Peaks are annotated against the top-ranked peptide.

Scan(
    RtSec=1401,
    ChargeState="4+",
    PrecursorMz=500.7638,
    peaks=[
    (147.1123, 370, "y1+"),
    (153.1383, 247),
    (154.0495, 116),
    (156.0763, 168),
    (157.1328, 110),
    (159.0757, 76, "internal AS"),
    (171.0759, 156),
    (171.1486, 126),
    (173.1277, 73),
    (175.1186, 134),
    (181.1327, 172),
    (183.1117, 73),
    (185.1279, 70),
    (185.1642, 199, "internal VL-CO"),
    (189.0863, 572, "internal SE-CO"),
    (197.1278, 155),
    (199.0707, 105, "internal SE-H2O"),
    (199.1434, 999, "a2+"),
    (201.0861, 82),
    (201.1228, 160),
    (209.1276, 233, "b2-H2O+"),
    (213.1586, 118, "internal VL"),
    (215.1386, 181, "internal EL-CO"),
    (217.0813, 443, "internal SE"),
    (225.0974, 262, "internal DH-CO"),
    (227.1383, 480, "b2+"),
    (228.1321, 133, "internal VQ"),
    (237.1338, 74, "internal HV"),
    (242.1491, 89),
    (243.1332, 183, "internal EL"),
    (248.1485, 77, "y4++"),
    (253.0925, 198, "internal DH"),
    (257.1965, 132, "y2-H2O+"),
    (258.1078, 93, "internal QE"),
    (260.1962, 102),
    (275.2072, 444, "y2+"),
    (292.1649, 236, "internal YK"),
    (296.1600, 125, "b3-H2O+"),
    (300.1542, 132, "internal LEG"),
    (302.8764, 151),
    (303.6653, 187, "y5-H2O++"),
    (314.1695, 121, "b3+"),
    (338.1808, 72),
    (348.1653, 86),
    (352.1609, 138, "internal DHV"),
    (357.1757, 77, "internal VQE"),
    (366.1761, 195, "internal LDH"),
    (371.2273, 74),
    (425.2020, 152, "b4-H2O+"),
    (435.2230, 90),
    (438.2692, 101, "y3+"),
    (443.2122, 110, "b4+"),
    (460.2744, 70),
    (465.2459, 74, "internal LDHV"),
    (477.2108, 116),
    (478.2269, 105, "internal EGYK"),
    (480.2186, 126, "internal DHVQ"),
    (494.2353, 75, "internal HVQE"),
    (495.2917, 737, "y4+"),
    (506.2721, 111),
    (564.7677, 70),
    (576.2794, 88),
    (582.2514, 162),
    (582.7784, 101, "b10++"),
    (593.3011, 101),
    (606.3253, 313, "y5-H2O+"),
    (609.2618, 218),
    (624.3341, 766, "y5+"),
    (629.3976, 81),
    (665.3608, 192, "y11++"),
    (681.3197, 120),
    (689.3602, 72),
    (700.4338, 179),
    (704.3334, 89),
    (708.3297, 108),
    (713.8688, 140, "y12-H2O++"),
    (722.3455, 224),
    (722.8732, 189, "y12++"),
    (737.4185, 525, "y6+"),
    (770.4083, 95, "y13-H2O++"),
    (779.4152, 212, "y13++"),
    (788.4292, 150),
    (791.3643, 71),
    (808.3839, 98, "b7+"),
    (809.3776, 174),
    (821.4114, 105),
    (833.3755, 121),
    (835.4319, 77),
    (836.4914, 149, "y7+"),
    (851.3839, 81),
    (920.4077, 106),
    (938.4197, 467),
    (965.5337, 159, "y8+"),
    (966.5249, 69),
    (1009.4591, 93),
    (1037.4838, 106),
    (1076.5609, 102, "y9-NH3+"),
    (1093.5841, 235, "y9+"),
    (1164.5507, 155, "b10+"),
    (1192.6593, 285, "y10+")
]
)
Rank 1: [+42.0106]-LASELDHVQEVLEGYKK - 75%
Precursor neutral mass: 1999.026 Da

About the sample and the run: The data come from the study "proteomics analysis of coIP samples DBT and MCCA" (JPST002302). The biological material was derived from Mus musculus. Sample details: treatment: anti-MCCA antibody pull-down. Digested with trypsin. Instrument: Q Exactive (fragmentation by HCD).